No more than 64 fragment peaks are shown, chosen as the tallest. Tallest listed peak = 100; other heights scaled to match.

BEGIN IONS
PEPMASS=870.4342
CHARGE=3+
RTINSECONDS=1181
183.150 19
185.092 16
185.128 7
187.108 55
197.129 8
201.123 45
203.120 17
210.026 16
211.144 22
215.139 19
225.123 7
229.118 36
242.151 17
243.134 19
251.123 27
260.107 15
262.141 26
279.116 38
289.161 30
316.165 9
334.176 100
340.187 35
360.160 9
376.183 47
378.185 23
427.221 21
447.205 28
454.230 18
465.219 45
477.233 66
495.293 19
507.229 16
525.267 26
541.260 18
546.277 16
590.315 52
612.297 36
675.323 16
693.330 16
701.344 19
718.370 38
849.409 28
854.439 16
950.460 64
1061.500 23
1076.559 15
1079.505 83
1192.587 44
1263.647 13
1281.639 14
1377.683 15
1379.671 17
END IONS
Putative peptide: SVFMVEISPLENAIETMQLTNDK (99%)
Elemental formula: C113H185N27O39S2; Precursor error: +1.7 ppm; Share of listed intensity explained: 85%; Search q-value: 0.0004; Protein match: Dedicator of cytokinesis protein 1 (DOCK1, Q14185); Position in protein: 1481-1503; Taxon: Homo sapiens; Measured neutral mass: 2608.281 Da
Peak assignments: PL-CO internal (183.150) | SP internal (185.092) | AI internal (185.128) | b2 (187.108) | LT-H2O internal (197.129) | IS internal (201.123) | PL internal (211.144) | LT internal (215.139) | EI-H2O internal (225.123) | VE internal (229.118) | QL internal (242.151) | EI internal (243.134) | FM-CO internal (251.123) | MQ internal (260.107) | y2 (262.141) | FM internal (279.116) | b3-H2O (316.165) | b3 (334.176) | PLE internal (340.187) | MVE internal (360.160) | y3 (376.183) | VFM internal (378.185) | EISP internal (427.221) | b4-H2O (447.205) | PLEN internal (454.230) | b4 (465.219) | y4 (477.233) | FMVE internal (507.229) | PLENA internal (525.267) | b5-H2O (546.277) | y5 (590.315) | b6-H2O (675.323) | b6 (693.330) | y6-NH3 (701.344) | y6 (718.370) | y7 (849.409) | y8 (950.460) | y9-H2O (1061.500) | y9 (1079.505) | y10 (1192.587) | y12 (1377.683)

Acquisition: The sample was taken from Homo sapiens. Recorded for this sample: strain: SW1353; material: isolated ribosomes (cytoplasmic fraction); treatment: control (medium refresh); time: 3 days; medium: DMEM high glucose with 10% fetal calf serum; extract: sucrose cushion ribosome pellet. The protein sample was treated with trypsin for digestion. For these measurements the instrument was Q Exactive HF.